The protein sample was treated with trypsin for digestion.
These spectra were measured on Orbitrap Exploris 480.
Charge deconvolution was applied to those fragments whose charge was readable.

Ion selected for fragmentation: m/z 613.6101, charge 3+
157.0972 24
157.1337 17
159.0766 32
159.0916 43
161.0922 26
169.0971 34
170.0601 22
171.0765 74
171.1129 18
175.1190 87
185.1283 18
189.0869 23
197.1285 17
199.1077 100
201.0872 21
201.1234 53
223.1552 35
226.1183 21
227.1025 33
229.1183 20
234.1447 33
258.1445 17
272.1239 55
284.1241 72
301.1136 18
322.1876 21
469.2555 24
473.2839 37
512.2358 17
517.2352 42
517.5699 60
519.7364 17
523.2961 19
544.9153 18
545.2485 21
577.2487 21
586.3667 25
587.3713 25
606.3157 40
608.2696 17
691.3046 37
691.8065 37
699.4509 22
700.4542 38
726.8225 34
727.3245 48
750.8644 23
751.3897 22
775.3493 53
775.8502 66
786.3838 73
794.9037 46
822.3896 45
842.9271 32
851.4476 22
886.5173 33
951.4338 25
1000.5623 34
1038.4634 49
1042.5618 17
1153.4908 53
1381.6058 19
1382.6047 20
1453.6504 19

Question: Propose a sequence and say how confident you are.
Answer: STTPAN[Deamidated]LDSESEHFFR
Confidence in the match: 95%

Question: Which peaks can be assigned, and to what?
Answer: [(161.0922, "a2"), (171.0765, "b2-H2O"), (175.1190, "y1"), (189.0869, "b2"), (272.1239, "b3-H2O"), (284.1241, "PAN[Deamidated] internal"), (322.1876, "y2"), (469.2555, "y3"), (512.2358, "PAN[Deamidated]LD internal"), (517.2352, "y13 3+"), (517.5699, "y13 3+ isotope"), (519.7364, "y8 2+"), (577.2487, "y9 2+"), (606.3157, "y4"), (691.3046, "y11 2+"), (691.8065, "y11 2+ isotope"), (726.8225, "y12 2+"), (727.3245, "y12 2+ isotope"), (775.3493, "y13 2+"), (775.8502, "y13 2+ isotope"), (822.3896, "y6"), (951.4338, "y7"), (1038.4634, "y8"), (1153.4908, "y9"), (1381.6058, "y11"), (1382.6047, "y11 isotope")]